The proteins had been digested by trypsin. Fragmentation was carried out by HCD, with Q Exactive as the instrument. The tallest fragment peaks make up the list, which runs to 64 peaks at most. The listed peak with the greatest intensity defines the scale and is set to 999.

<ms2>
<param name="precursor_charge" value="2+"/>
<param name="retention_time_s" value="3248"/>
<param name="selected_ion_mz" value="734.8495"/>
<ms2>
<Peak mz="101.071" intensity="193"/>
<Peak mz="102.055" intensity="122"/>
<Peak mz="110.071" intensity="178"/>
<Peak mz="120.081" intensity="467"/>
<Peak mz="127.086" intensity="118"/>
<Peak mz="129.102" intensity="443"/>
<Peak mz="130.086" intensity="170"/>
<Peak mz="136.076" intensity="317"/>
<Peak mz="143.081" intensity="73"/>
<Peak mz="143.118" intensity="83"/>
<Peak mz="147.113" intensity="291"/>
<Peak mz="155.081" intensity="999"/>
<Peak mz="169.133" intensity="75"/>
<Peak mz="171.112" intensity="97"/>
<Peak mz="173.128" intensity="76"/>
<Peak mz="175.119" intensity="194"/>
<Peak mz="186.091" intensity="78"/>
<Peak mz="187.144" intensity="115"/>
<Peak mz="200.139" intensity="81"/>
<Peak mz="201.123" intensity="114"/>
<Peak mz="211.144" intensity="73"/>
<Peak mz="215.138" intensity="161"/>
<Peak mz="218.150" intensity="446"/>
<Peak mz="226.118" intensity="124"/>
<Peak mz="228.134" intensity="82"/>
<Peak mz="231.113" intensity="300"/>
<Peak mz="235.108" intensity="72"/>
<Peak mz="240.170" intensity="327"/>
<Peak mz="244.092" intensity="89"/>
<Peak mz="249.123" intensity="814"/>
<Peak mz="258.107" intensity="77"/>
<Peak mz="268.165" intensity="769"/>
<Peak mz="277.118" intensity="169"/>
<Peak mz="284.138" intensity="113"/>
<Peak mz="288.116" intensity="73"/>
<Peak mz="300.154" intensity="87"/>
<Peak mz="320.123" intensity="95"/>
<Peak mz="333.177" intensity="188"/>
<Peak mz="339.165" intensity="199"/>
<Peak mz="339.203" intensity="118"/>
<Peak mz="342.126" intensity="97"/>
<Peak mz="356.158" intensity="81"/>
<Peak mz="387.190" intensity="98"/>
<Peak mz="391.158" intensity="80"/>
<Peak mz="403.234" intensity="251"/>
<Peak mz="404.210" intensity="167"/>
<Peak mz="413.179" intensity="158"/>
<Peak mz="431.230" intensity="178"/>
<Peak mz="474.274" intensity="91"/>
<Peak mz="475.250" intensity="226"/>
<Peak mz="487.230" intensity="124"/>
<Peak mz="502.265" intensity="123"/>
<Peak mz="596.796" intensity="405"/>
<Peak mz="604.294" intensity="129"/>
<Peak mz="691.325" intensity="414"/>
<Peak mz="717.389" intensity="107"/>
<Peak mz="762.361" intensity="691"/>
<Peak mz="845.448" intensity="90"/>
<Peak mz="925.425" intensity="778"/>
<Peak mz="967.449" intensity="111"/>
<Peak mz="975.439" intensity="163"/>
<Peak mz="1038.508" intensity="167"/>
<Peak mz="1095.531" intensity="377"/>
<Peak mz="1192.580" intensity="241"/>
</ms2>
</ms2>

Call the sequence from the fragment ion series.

The precursor is at m/z 734.8495, its charge is 2+, and its neutral mass is 1467.684 Da.

Reading from the C-terminal end, the y series starts at water plus a proton (19.018):
y1 147.113: +128.095 = K
y2 218.150: +71.037 = A
y3 333.177: +115.027 = D
y4 404.210: +71.033 = A
y5 475.250: +71.040 = A
y6 604.294: +129.044 = E
y7 691.325: +87.031 = S
y8 762.361: +71.036 = A
y9 925.425: +163.064 = Y
y10 1038.508: +113.083 = L/I
y11 1095.531: +57.023 = G
y12 1192.580: +97.049 = P
Delta mass, final y ion to intact peptide (MH+): 276.11 = a gap that may be E + F (this step gives no order)

Combined: [276.11 Da]PGLYASEAADAK. These steps give only the mass of each gap. L = Leu or Ile.

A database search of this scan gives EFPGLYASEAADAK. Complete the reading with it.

EF weighs 276.111, for the gap of 276.11.
Total: 1467.688 Da calculated, 1467.684 Da from the precursor.

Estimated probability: 0.99
Annotation:
m/z 102.055: a1
m/z 120.081: imm F
m/z 127.086: internal PG-CO
m/z 129.102: y1-H2O
m/z 130.086: y1-NH3
m/z 136.076: imm Y
m/z 143.081: internal AA
m/z 143.118: internal GL-CO
m/z 147.113: y1
m/z 155.081: internal PG
m/z 171.112: internal GL
m/z 200.139: y2-H2O
m/z 201.123: y2-NH3
m/z 218.150: y2
m/z 235.108: internal YA
m/z 249.123: a2
m/z 258.107: internal AAD
m/z 268.165: internal PGL
m/z 277.118: b2
m/z 288.116: internal ASE
m/z 333.177: y3
m/z 356.158: b3-H2O
m/z 387.190: y4-NH3
m/z 404.210: y4
m/z 413.179: b4-H2O
m/z 431.230: internal PGLY
m/z 475.250: y5
m/z 502.265: internal PGLYA
m/z 596.796: y12++
m/z 604.294: y6
m/z 691.325: y7
m/z 762.361: y8
m/z 925.425: y9
m/z 1038.508: y10
m/z 1095.531: y11
m/z 1192.580: y12